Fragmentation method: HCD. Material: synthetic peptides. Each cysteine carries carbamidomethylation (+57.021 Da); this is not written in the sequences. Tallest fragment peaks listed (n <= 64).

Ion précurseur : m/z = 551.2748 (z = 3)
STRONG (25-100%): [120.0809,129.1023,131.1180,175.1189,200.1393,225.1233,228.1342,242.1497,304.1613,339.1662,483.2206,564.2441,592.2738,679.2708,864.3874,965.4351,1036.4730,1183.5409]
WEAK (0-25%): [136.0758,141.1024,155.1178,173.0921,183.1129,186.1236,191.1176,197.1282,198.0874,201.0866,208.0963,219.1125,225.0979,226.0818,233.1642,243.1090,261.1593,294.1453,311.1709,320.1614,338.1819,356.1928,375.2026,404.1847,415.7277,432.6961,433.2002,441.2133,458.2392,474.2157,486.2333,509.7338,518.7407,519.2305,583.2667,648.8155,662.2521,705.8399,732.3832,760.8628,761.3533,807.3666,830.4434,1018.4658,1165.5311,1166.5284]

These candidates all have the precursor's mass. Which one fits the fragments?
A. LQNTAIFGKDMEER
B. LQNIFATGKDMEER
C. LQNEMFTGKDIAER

Candidate B. Matched ions (b and y): 13 for A, 19 for B and 8 for C.

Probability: 0.99
Peak labels:
120.08  immonium F
173.09  AT internal
175.12  y1
186.12  GK internal
191.12  FA-CO internal
200.14  NI-CO internal
219.11  FA internal
225.12  b2-NH3
228.13  NI internal
233.16  IF-CO internal
242.15  b2
243.11  QN internal
261.16  IF internal
304.16  y2
320.16  FAT internal
338.18  b3-H2O
339.17  b3-NH3
356.19  b3
375.20  NIF internal
404.18  y6++
432.70  y7++
433.20  y3
474.22  y8-H2O++
483.22  y8++
509.73  y9-H2O++
518.74  y9++
564.24  y4
583.27  y10-H2O++
592.27  y10++
648.82  y11++
679.27  y5
705.84  y12++
760.86  y13-H2O++
761.35  y13-NH3++
807.37  y6
864.39  y7
965.44  y8
1018.47  y9-H2O
1036.47  y9
1165.53  y10-H2O
1166.53  y10-H2O iso1
1183.54  y10